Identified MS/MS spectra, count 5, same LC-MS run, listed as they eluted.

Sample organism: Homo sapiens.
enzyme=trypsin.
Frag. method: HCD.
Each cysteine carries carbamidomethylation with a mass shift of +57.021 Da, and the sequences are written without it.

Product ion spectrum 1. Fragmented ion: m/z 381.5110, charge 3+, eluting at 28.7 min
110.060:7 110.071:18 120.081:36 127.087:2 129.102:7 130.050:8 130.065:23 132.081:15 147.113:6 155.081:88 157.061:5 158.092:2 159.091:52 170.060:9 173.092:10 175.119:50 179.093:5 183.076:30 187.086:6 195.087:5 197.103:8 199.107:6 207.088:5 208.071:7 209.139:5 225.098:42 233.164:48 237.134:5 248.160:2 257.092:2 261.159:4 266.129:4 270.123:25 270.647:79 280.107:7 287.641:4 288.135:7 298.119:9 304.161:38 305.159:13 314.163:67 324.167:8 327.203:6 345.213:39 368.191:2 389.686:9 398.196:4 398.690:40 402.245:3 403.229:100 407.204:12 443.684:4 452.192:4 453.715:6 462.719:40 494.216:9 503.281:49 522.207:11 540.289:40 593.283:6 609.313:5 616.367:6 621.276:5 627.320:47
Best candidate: EAEWSHVQ[Deamidated]R [very strong, 99%]
Theoretical neutral mass: 1141.5152 Da
Bonds covered: 6 of 8
Annotated peaks:
110.060 7 n/a
110.071 18 Imm-H
120.081 36 n/a
127.087 2 n/a
129.102 7 n/a
130.050 8 n/a
130.065 23 n/a
132.081 15 n/a
147.113 6 n/a
155.081 88 n/a
157.061 5 n/a
158.092 2 y(1)-NH3
159.091 52 Imm-W
170.060 9 n/a
173.092 10 a(2)
175.119 50 y(1)
179.093 5 n/a
183.076 30 b(2)-H2O
187.086 6 n/a
195.087 5 n/a
197.103 8 int(SH-CO)
199.107 6 n/a
207.088 5 int(SH-H2O)
208.071 7 n/a
209.139 5 int(HV-CO)
225.098 42 int(SH)
233.164 48 n/a
237.134 5 int(HV)
248.160 2 n/a
257.092 2 n/a
261.159 4 n/a
266.129 4 n/a
270.123 25 n/a
270.647 79 y(4)++
280.107 7 n/a
287.641 4 n/a
288.135 7 n/a
298.119 9 n/a
304.161 38 y(2)
305.159 13 y(5)-H2O++
314.163 67 y(5)++
324.167 8 int(SHV)
327.203 6 n/a
345.213 39 n/a
368.191 2 n/a
389.686 9 n/a
398.196 4 y(6)-H2O++
398.690 40 y(6)-NH3++
402.245 3 n/a
403.229 100 y(3)
407.204 12 y(6)++
443.684 4 n/a
452.192 4 n/a
453.715 6 n/a
462.719 40 y(7)-H2O++
494.216 9 n/a
503.281 49 n/a
522.207 11 n/a
540.289 40 y(4)
593.283 6 n/a
609.313 5 y(5)-H2O
616.367 6 n/a
621.276 5 n/a
627.320 47 y(5)

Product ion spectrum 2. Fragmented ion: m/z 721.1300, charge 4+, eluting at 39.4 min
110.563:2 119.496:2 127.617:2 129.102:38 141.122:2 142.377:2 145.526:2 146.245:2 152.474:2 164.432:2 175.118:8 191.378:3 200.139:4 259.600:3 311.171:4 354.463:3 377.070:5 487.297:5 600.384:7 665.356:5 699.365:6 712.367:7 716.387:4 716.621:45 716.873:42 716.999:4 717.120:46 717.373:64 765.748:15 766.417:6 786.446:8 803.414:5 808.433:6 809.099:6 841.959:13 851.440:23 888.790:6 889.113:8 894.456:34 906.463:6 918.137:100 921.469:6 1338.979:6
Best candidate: KAEEQAQRQEQLLREQEGELQALR at M+1 [strong, 90%]
Theoretical neutral mass: 2879.4849 Da
Bonds covered: 10 of 23
Annotated peaks:
110.563 2 n/a
119.496 2 n/a
127.617 2 n/a
129.102 38 n/a
141.122 2 n/a
142.377 2 n/a
145.526 2 n/a
146.245 2 n/a
152.474 2 n/a
164.432 2 n/a
175.118 8 y(1)
191.378 3 n/a
200.139 4 b(2)
259.600 3 n/a
311.171 4 b(3)-H2O
354.463 3 n/a
377.070 5 n/a
487.297 5 y(4)
600.384 7 y(5)
665.356 5 n/a
699.365 6 n/a
712.367 7 n/a
716.387 4 n/a
716.621 45 precursor-NH3++++
716.873 42 precursor-NH3++++ M+1
716.999 4 n/a
717.120 46 precursor-NH3++++ M+2
717.373 64 precursor-NH3++++ M+3
765.748 15 y(19)+++
766.417 6 n/a
786.446 8 y(7)
803.414 5 n/a
808.433 6 y(20)+++
809.099 6 n/a
841.959 13 y(14)++
851.440 23 y(21)+++
888.790 6 n/a
889.113 8 n/a
894.456 34 y(22)+++
906.463 6 n/a
918.137 100 y(23)+++
921.469 6 n/a
1338.979 6 n/a

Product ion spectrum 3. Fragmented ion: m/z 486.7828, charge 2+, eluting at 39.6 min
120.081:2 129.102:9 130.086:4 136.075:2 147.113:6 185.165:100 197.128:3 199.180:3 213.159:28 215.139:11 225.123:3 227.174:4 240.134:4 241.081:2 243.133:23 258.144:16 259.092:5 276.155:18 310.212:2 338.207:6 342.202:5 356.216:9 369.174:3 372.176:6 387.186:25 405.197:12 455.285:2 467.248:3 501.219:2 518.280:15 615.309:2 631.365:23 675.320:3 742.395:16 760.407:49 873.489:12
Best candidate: VLELIQ[Deamidated]EK [very strong, 99%]
Theoretical neutral mass: 971.5539 Da
Bonds covered: 7 of 7
Annotated peaks:
120.081 2 n/a
129.102 9 y(1)-H2O
130.086 4 y(1)-NH3
136.075 2 n/a
147.113 6 y(1)
185.165 100 a(2)
197.128 3 n/a
199.180 3 int(LI-CO)
213.159 28 b(2)
215.139 11 int(LE-CO)
225.123 3 int(LE-H2O)
227.174 4 int(LI)
240.134 4 n/a
241.081 2 int(Q[Deamidated]E-H2O)
243.133 23 int(LE)
258.144 16 y(2)-H2O
259.092 5 int(Q[Deamidated]E)
276.155 18 y(2)
310.212 2 n/a
338.207 6 int(LEL-H2O)
342.202 5 b(3)
356.216 9 int(LEL)
369.174 3 n/a
372.176 6 int(IQ[Deamidated]E)
387.186 25 y(3)-H2O
405.197 12 y(3)
455.285 2 b(4)
467.248 3 n/a
501.219 2 n/a
518.280 15 y(4)
615.309 2 n/a
631.365 23 y(5)
675.320 3 n/a
742.395 16 y(6)-H2O
760.407 49 y(6)
873.489 12 y(7)

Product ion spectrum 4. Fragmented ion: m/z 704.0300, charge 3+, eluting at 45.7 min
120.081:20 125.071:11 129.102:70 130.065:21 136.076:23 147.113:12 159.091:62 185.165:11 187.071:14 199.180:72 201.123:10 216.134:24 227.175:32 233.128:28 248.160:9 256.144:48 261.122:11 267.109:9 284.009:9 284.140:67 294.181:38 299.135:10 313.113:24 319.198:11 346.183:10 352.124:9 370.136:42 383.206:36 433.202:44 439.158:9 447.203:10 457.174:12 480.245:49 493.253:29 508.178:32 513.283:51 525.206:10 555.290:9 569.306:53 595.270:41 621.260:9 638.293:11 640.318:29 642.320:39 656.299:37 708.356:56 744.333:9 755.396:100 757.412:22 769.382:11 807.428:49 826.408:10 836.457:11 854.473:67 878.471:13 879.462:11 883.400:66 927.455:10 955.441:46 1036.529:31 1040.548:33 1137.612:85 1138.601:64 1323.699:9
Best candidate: QGSGGSSILGEPWVLQ[Deamidated]GHATK [strong, 90%]
Theoretical neutral mass: 2109.0491 Da
Bonds covered: 8 of 20
Annotated peaks:
120.081 20 n/a
125.071 11 n/a
129.102 70 y(1)-H2O
130.065 21 n/a
136.076 23 n/a
147.113 12 y(1)
159.091 62 Imm-W
185.165 11 n/a
187.071 14 n/a
199.180 72 n/a
201.123 10 n/a
216.134 24 n/a
227.175 32 n/a
233.128 28 n/a
248.160 9 y(2)
256.144 48 n/a
261.122 11 n/a
267.109 9 n/a
284.009 9 n/a
284.140 67 n/a
294.181 38 n/a
299.135 10 n/a
313.113 24 b(4)-NH3
319.198 11 y(3)
346.183 10 n/a
352.124 9 n/a
370.136 42 b(5)-NH3
383.206 36 int(PWV)
433.202 44 n/a
439.158 9 n/a
447.203 10 n/a
457.174 12 n/a
480.245 49 n/a
493.253 29 n/a
508.178 32 n/a
513.283 51 y(5)
525.206 10 n/a
555.290 9 n/a
569.306 53 y(10)++
595.270 41 n/a
621.260 9 n/a
638.293 11 n/a
640.318 29 n/a
642.320 39 y(6)
656.299 37 b(8)-H2O
708.356 56 n/a
744.333 9 n/a
755.396 100 n/a
757.412 22 n/a
769.382 11 b(9)-H2O
807.428 49 n/a
826.408 10 b(10)-H2O
836.457 11 y(8)-H2O
854.473 67 y(8)
878.471 13 n/a
879.462 11 n/a
883.400 66 n/a
927.455 10 n/a
955.441 46 b(11)-H2O
1036.529 31 n/a
1040.548 33 y(9)
1137.612 85 y(10)
1138.601 64 n/a
1323.699 9 n/a

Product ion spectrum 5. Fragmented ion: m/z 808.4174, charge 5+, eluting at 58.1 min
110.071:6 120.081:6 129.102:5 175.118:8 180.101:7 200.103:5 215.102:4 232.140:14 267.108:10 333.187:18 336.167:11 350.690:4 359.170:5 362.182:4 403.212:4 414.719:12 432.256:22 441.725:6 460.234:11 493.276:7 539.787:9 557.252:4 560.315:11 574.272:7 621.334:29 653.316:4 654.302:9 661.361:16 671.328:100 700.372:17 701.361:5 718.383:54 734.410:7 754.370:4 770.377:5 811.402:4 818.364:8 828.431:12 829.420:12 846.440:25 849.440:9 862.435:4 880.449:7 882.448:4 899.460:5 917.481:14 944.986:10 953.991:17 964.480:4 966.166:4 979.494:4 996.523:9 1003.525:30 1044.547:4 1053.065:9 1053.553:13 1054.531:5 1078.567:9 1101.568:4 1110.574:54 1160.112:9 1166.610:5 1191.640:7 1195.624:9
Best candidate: HELLQPFNVLYEKEGEFVAQFKFTVLLM[Oxidation]PNGPMR [strong, 90%]
Theoretical neutral mass: 4037.0583 Da
Bonds covered: 14 of 33
Annotated peaks:
110.071 6 Imm-H
120.081 6 Imm-F
129.102 5 n/a
175.118 8 y(1)
180.101 7 n/a
200.103 5 int(AQ)
215.102 4 n/a
232.140 14 n/a
267.108 10 b(2)
333.187 18 n/a
336.167 11 y(6)++
350.690 4 b(6)-H2O++
359.170 5 int(PFN)
362.182 4 b(3)-H2O
403.212 4 y(3)
414.719 12 n/a
432.256 22 n/a
441.725 6 n/a
460.234 11 y(4)
493.276 7 b(4)
539.787 9 b(9)++
557.252 4 y(5)-NH3
560.315 11 n/a
574.272 7 y(5)
621.334 29 b(5)
653.316 4 n/a
654.302 9 y(6)-NH3
661.361 16 n/a
671.328 100 y(6)
700.372 17 b(6)-H2O
701.361 5 b(6)-NH3
718.383 54 b(6)
734.410 7 n/a
754.370 4 y(7)-CH4SO
770.377 5 n/a
811.402 4 n/a
818.364 8 y(7)
828.431 12 n/a
829.420 12 n/a
846.440 25 n/a
849.440 9 n/a
862.435 4 b(14)-NH3++
880.449 7 n/a
882.448 4 n/a
899.460 5 b(15)++
917.481 14 n/a
944.986 10 n/a
953.991 17 n/a
964.480 4 n/a
966.166 4 n/a
979.494 4 b(8)
996.523 9 n/a
1003.525 30 n/a
1044.547 4 n/a
1053.065 9 n/a
1053.553 13 n/a
1054.531 5 n/a
1078.567 9 b(9)
1101.568 4 n/a
1110.574 54 n/a
1160.112 9 n/a
1166.610 5 n/a
1191.640 7 b(10)
1195.624 9 n/a